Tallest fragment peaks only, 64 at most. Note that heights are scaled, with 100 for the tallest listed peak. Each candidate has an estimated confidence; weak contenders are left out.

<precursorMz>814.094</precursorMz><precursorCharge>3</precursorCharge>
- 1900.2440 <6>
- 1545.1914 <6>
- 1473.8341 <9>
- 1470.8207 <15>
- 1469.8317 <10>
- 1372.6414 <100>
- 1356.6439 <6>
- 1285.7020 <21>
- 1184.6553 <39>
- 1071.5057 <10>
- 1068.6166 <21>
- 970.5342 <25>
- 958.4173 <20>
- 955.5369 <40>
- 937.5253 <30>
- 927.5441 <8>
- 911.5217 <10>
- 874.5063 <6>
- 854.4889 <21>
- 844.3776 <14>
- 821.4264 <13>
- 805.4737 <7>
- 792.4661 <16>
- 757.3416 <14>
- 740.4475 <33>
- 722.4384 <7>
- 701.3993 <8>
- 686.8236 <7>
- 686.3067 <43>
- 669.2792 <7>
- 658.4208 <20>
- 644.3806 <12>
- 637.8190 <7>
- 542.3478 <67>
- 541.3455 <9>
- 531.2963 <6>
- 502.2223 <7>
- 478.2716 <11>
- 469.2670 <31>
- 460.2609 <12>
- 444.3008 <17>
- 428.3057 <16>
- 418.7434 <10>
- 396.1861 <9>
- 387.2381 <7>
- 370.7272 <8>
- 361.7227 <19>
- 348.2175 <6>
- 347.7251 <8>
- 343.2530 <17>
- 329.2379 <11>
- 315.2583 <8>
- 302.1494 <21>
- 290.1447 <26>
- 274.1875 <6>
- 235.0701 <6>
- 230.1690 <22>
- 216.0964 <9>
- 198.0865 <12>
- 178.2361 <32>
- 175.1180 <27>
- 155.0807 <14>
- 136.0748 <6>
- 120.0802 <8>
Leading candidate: (tmt)-VVNPTNTIPGFLNSAPSPDDR, 0.99
Molecular formula: C104[13C]4H171N28[15N]O35 | Theoretical neutral mass: 2439.2597 Da | Matched intensity: 57% | Backbone bonds with an ion: 15 of 20 | From protein: Serpin domain-containing protein (SERPINA4, A0ABI7Y024) | Location: 479-499 | Organism: Felis catus | Precursor neutral mass: 2439.260 Da
Interpreted peaks:
120.08  immonium F
155.08  int(PG)
175.12  y1
198.09  int(TN-H2O)
216.10  int(TN)
230.17  cleaved tag
290.14  y2
302.15  int(PGF)
329.24  b1
428.31  b2
502.22  y4
542.35  b3
669.28  y6-NH3
686.31  y6
686.82  y13++
722.44  b5-H2O
740.45  b5
757.34  y7
844.38  y8
854.49  b6
927.54  a7
937.53  b7-H2O
955.54  b7
958.42  y9
1068.62  b8
1071.51  y10
1372.64  y13
Further peaks fit a co-eluting peptide: (tmt)-LTPNVTDIVSIAR (2+), giving b2 444.30, y6 658.42, b7 970.53, y11 1184.66, y12 1285.70

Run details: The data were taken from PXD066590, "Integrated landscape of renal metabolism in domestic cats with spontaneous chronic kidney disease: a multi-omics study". organism=Felis catus. Sample details: material: kidney cortex. The digest was prepared with trypsin. Spectrometer: Orbitrap Fusion Lumos.